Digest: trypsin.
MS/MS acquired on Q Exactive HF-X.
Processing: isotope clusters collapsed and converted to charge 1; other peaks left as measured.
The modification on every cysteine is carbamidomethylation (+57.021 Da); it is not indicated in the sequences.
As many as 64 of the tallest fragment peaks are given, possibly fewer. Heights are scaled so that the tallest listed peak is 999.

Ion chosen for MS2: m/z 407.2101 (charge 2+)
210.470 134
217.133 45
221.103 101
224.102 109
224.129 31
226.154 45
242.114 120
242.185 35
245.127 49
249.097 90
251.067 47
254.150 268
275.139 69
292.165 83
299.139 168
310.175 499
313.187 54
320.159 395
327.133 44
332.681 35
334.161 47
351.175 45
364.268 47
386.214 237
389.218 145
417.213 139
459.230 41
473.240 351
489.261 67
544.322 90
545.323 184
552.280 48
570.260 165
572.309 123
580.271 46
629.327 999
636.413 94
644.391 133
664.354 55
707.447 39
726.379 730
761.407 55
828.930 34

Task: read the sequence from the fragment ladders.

A precursor at m/z 407.2101 with charge 2+ means a neutral mass of 812.406 Da.

Beginning at water plus a proton (19.018), read the y ions from the C-terminus:
y2 310.175: +291.157 = perhaps K + Y (order unknown)
y3 473.240: +163.065 = Y
y4 572.309: +99.069 = V
y5 629.327: +57.018 = G
y6 726.379: +97.052 = P
Spacing between the final y ion and MH+: 87.03 = S

These singly charged ions give only part of the sequence: SPGVY{291.157}.

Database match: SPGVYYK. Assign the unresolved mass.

Gap 291.157 -> YK (291.158)
Whole peptide: calculated 812.407 Da, measured 812.406.

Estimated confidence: secure, 99%
Peak labels:
y2 +YK 310.18
y3 +Y 473.24
y4 +V 572.31
y5 +G 629.33
y6 +P 726.38
b3 +SPG 242.11
y2-H2O 292.17
b3-H2O 224.10
int. PGV 254.15
int. YY-CO 299.14
int. GVY 320.16
int. YY 327.13
int. PGVY 417.21